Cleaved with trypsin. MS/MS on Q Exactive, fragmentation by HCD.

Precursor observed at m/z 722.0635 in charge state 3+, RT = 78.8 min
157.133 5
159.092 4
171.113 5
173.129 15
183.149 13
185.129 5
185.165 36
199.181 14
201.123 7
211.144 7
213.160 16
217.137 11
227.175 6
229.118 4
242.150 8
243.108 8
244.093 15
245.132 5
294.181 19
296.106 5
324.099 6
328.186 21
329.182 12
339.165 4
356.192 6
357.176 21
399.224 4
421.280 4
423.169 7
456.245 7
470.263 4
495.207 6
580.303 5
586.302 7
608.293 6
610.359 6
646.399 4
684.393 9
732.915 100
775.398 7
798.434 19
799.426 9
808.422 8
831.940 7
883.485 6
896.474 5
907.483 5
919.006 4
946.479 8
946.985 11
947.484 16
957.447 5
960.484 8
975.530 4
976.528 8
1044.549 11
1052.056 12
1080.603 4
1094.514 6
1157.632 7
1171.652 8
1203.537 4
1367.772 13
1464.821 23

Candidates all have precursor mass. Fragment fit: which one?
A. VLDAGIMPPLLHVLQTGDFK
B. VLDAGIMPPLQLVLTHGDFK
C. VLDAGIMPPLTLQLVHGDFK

A, sequence VLDAGIMPPLLHVLQTGDFK. Tally of matched b and y ions: 17 for A, 14 for B and 14 for C.

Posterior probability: 0.99
What each peak is: 171.11: int(GI), 183.15: int(PL-CO), 185.17: a2+, 199.18: int(LL-CO), 201.12: int(LD-CO), 211.14: int(PL), 213.16: b2+, 217.14: int(IM-CO), 227.18: int(LL), 229.12: int(LD), 242.15: int(LQ), 244.09: int(DAG), 245.13: int(IM), 294.18: y2+, 328.19: b3+, 339.17: y6-H2O++, 357.18: int(LDAG), 399.22: b4+, 421.28: int(PPLL), 456.25: b5+, 684.39: y12++, 732.92: y13++, 798.43: y14++, 808.42: y7+, 883.49: y16++, 907.48: y8+, 919.01: y17++, 976.53: y18++, 1044.55: y9+, 1157.63: y10+, 1367.77: y12+, 1464.82: y13+